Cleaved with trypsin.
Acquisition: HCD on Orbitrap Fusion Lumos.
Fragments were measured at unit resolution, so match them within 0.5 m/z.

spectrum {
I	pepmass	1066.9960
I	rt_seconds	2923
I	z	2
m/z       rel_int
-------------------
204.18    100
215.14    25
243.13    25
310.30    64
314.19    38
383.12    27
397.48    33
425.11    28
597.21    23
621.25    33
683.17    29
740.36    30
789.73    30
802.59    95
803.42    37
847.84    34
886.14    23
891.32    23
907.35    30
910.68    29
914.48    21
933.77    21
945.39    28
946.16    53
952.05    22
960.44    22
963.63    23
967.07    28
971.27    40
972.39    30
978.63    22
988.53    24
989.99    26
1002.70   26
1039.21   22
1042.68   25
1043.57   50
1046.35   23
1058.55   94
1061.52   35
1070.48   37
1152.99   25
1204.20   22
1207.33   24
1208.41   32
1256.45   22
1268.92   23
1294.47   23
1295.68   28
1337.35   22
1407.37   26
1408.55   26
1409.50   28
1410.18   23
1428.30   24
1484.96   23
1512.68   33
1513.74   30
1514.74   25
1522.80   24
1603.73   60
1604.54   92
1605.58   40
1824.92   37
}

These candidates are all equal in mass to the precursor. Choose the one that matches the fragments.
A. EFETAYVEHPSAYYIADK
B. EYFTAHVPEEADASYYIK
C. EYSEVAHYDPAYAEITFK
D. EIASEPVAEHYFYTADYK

(D)

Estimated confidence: very strong, 99%
Annotation: a2 at 215.14, b2 at 243.13, y2 at 310.30, b3 at 314.19, b4-H2O at 383.12, y3 at 425.11, y5 at 597.21, y13(2+) at 802.59, y7 at 907.35, y15(2+) at 910.68, y16(2+) at 946.16, y17(2+) at 1002.70, y8 at 1070.48, y13 at 1603.73